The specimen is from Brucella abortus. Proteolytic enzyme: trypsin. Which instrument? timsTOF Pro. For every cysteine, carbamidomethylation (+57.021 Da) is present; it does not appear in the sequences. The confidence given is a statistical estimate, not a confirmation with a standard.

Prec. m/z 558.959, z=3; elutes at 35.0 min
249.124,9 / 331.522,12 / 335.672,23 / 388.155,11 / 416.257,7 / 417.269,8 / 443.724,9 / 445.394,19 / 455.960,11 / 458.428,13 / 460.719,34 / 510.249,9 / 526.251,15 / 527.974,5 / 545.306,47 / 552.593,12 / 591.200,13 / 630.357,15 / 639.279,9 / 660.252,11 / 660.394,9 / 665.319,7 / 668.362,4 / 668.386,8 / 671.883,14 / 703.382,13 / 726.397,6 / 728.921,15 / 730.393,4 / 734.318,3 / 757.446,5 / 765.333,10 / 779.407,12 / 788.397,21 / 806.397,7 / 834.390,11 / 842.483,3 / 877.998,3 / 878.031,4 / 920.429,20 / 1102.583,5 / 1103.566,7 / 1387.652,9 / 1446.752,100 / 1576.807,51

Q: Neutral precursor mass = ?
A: Mass (neutral) 1673.855 Da, computed as (m/z − 1.00728) × 3.

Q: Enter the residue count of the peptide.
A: 15 residues in total.

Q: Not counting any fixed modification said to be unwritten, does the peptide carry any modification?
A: Modifications to report: none.

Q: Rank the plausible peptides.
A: VEGMRPYSPLELAGR [high, 99%]

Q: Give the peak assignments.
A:
  416.257 y4
  545.306 y5 +E
  842.483 y8 +SPL
  1102.583 y10 +PY
  1446.752 y13 +GMR
  788.397 y14++ +E
  335.672 b6++
  920.429 b8 +YS
  460.719 b8++
  779.407 y14-H2O++

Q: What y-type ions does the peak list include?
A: y4, y5, y8, y10, y13 and y14.

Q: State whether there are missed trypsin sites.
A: No, none.

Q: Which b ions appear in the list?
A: b6 and b8.

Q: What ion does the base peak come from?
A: The peak at m/z 1446.752 comes from y13, that is, the last 13 residues (GMRPYSPLELAGR), charge 1+.